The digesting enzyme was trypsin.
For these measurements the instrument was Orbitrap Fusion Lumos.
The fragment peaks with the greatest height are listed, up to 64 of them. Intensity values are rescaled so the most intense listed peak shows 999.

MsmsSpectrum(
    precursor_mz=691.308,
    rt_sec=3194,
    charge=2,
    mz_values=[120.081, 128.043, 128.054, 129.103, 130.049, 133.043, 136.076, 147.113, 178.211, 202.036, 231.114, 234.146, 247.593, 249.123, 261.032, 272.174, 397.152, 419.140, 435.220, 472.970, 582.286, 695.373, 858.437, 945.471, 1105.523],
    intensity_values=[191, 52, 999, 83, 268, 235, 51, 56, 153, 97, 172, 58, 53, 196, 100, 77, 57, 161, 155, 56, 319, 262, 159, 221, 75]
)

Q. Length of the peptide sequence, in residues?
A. 11 residues long.

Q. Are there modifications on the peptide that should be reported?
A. Yes, as follows: carbamidomethylation on C3.

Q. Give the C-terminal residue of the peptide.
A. Lysine, written K.

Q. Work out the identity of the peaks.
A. {"y1": 147.113, "y2": 234.146, "y4": 435.220, "y5": 582.286, "y6": 695.373, "y7": 858.437, "y8": 945.471, "y1-H2O": 129.103, "b3-H2O": 419.140, "a2": 249.123, "immonium F": 120.081, "immonium C(cam)": 133.043, "immonium Y": 136.076}

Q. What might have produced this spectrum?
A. {"EFC[Carbamidomethyl]SYIFSNSK": "99%"}

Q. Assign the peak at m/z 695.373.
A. The peak at m/z 695.373 belongs to y6, i.e. the last 6 residues (IFSNSK), charge 1+.

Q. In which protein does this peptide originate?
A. Guanylate-binding protein 7 (Gbp7, Q91Z40), residues 267 to 277.

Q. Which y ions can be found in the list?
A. y1, y2, y4, y5, y6, y7 and y8.

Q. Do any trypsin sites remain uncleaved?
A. It has none.